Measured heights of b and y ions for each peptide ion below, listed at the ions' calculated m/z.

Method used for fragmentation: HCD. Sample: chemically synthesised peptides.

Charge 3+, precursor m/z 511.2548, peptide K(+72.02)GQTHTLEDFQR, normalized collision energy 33
(175.119,440) = y1
(258.145,224) = b2
(303.178,112) = y2
(312.659,274) = b5(2+)
(363.182,293) = b6(2+)
(386.203,138) = b3
(419.725,21) = b7(2+)
(450.246,775) = y3
(484.246,36) = b8(2+)
(487.251,117) = b4
(523.257,242) = y8(2+)
(541.759,28) = b9(2+)
(565.273,664) = y4
(573.781,142) = y9(2+)
(624.310,140) = b5
(637.810,31) = y10(2+)
(666.321,618) = y11(2+)
(694.315,999) = y5
(725.358,119) = b6
(807.400,934) = y6
(838.442,31) = b7
(908.447,931) = y7
(1045.506,179) = y8
(1082.511,43) = b9
(1146.554,106) = y9

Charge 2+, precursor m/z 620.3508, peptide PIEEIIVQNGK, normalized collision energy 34
(147.113,130) = y1
(204.134,134) = y2
(211.144,626) = b2
(273.156,20) = y5(2+)
(318.177,383) = y3
(340.187,429) = b3
(446.236,386) = y4
(469.229,521) = b4
(545.304,617) = y5
(582.313,230) = b5
(658.388,558) = y6
(695.397,102) = b6
(771.472,275) = y7
(794.466,31) = b7
(900.515,353) = y8
(1029.557,999) = y9
(1142.642,210) = y10

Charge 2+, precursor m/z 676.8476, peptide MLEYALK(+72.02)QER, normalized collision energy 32
(175.119,999) = y1
(245.132,239) = b2
(304.162,105) = y2
(373.214,69) = y5(2+)
(374.174,188) = b3
(432.220,123) = y3
(490.264,4) = y7(2+)
(537.238,16) = b4
(554.785,20) = y8(2+)
(608.275,20) = b5
(632.336,120) = y4
(745.420,150) = y5
(816.457,168) = y6
(921.475,14) = b7
(979.521,181) = y7
(1049.534,5) = b8
(1108.563,46) = y8
(1221.647,26) = y9